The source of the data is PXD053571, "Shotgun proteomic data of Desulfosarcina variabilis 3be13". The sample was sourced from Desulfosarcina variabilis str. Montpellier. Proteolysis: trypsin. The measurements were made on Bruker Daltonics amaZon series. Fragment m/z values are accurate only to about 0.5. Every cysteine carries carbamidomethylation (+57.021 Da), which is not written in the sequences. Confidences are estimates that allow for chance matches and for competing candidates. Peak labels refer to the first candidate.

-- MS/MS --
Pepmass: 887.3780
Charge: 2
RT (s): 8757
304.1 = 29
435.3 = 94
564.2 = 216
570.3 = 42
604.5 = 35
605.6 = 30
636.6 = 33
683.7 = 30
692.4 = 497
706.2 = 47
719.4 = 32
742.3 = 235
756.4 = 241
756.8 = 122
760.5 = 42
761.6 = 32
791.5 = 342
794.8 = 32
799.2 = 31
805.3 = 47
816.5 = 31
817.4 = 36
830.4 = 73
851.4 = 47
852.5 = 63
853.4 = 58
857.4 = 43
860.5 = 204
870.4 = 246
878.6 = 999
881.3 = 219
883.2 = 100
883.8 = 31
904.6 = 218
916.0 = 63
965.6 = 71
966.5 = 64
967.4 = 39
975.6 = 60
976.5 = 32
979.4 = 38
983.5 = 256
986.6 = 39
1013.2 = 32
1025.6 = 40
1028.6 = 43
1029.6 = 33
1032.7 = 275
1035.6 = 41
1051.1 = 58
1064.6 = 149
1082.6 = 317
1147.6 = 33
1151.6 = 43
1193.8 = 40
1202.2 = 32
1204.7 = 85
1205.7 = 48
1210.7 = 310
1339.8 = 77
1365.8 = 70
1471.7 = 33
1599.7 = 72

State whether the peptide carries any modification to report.
No modifications to list.

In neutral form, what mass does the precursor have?
Taking the proton mass 1.00728 off the m/z and then multiplying by 2 gives 1772.741 Da.

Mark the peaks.
435.3	y3 +MER
564.2	y4 +E
692.4	y5 +Q
791.5	y6 +V
904.6	y7 +L
975.6	y8 +A
1032.7	y9 +G
1147.6	y10 +D
1204.7	y11 +G
756.4	y13++ +FC
570.3	b4
742.3	b6 +GD
799.2	b7 +G
870.4	b8 +A
983.5	b9 +L
1082.6	b10 +V
1210.7	b11 +Q
1339.8	b12 +E
1599.7	b14 +ME
852.5	b8-H2O
965.6	b9-H2O
1064.6	b10-H2O
878.6	parent-H2O++
976.5	y8 isotope
1205.7	y11 isotope

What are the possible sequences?
#1 FDFCGDGALVQEMER - very high

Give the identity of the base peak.
m/z 878.6 is labelled parent-H2O++, which refers to the whole peptide after loss of water.